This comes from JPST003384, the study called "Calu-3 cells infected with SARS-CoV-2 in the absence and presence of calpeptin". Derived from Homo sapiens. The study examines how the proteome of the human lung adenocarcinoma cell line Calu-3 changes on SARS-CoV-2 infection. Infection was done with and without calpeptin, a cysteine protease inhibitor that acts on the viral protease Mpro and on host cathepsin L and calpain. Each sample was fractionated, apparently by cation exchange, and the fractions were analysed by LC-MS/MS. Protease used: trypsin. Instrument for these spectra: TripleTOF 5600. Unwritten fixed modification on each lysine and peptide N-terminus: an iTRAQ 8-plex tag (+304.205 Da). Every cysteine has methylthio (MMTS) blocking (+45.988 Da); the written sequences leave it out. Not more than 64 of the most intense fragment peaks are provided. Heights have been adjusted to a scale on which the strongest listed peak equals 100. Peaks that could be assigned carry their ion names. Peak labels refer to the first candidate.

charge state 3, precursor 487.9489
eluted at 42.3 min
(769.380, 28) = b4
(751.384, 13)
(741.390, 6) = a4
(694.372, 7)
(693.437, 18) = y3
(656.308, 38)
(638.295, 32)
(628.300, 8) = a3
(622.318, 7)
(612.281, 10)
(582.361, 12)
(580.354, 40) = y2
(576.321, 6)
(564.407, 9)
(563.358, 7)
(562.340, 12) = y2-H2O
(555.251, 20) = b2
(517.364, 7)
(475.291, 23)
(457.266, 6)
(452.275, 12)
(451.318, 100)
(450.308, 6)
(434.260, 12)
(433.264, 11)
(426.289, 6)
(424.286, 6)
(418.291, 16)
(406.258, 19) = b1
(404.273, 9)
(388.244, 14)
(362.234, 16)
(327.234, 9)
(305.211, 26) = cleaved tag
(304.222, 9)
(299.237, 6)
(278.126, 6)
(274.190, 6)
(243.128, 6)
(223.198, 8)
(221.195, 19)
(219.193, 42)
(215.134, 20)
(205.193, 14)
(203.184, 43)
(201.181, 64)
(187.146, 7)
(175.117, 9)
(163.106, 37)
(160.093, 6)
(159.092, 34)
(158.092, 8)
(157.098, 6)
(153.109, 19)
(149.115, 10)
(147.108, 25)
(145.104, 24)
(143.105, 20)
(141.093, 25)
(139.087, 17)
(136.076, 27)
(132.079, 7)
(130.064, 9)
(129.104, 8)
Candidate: TCTLLEK
ID confidence: very high
Modifications: only the fixed ones
Calculated monoisotopic mass: 1460.8192 Da
Explained intensity: 16%
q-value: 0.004
Stretches of unproven order: T3-L4, E6-K7